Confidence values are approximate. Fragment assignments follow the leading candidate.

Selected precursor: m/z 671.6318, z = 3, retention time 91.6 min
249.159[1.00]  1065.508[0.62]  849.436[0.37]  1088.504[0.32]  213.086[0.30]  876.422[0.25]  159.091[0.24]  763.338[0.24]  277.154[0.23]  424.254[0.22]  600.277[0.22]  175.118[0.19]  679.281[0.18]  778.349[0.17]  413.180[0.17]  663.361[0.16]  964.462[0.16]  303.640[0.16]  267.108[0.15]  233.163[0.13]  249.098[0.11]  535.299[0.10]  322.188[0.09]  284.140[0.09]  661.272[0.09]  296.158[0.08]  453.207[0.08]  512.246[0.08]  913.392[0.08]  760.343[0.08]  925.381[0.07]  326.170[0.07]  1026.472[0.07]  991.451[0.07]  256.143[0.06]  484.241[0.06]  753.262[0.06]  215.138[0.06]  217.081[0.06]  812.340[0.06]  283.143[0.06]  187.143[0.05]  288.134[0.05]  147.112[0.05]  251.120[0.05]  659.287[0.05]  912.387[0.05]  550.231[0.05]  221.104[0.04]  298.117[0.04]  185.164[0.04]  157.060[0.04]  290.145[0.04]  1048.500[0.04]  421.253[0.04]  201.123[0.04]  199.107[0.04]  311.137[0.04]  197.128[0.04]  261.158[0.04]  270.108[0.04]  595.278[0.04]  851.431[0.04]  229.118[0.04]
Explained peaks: 159.09 imm W, 249.10 b2-H2O, 267.11 b2, 290.15 y2, 326.17 PDL internal, 413.18 PWE internal, 453.21 y3, 512.25 PWEV internal, 600.28 y4, 659.29 y10-NH3++, 661.27 b5-H2O, 679.28 b5, 760.34 b6-H2O, 763.34 y5, 778.35 b6, 876.42 y6, 925.38 b7, 991.45 y7, 1088.50 y8
ID: EHPWEVM[+15.9949]PDLYFYRD
Probability: 0.99
Modified residues: oxidation on M7
Error: -1.9 ppm
Neutral mass: 2011.874 Da
Cleavage: one end was not made by the enzyme
Residues the ladder does not order: E1-H2, P3-E5, R14-D15

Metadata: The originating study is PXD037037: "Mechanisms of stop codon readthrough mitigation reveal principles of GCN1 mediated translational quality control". The study covers Caenorhabditis elegans and Homo sapiens. The digest was prepared with trypsin. Which instrument and fragmentation? Q Exactive HF and HCD.